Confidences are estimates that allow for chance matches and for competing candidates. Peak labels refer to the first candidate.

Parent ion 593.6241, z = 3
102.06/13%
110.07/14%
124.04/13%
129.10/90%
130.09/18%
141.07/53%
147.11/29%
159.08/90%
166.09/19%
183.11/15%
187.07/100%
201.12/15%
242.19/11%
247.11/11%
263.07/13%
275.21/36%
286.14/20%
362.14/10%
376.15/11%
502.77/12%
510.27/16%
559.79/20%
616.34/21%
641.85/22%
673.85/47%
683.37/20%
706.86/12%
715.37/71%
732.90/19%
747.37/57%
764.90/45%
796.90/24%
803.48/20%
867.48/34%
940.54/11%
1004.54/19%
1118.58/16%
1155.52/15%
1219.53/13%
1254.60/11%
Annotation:
| m/z | ion |
|---|---|
| 102.06 | imm(E) |
| 110.07 | imm(H) |
| 129.10 | y1-H2O |
| 130.09 | y1-NH3 |
| 147.11 | y1 |
| 159.08 | a2 |
| 187.07 | b2 |
| 242.19 | internal LK |
| 247.11 | internal VM[+15.9949] |
| 263.07 | internal M[+15.9949]D |
| 275.21 | y2 |
| 286.14 | b3 |
| 362.14 | internal VM[+15.9949]D |
| 376.15 | internal EVM[+15.9949] |
| 502.77 | y8++ |
| 559.79 | y9++ |
| 616.34 | y10++ |
| 641.85 | y11-CH4SO++ |
| 673.85 | y11++ |
| 715.37 | y12-CH4SO++ |
| 747.37 | y12++ |
| 764.90 | y13-CH4SO++ |
| 796.90 | y13++ |
| 803.48 | y7-CH4SO |
| 867.48 | y7 |
| 940.54 | y8-CH4SO |
| 1004.54 | y8 |
| 1118.58 | y9 |
Peptide call: GEVM[+15.9949]DLNHGQM[+15.9949]FLKK
Match probability: 0.99
Mods: oxidation on M4 and oxidation on M11
Calculated monoisotopic mass: 1777.8491 Da
Mass error: +0.8 ppm
Bond coverage: 9 of 14
Order taken from the database: G1-E2, G9-L13

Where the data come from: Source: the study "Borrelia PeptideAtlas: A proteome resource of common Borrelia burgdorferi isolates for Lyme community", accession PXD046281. The biological source of the sample is Borreliella burgdorferi. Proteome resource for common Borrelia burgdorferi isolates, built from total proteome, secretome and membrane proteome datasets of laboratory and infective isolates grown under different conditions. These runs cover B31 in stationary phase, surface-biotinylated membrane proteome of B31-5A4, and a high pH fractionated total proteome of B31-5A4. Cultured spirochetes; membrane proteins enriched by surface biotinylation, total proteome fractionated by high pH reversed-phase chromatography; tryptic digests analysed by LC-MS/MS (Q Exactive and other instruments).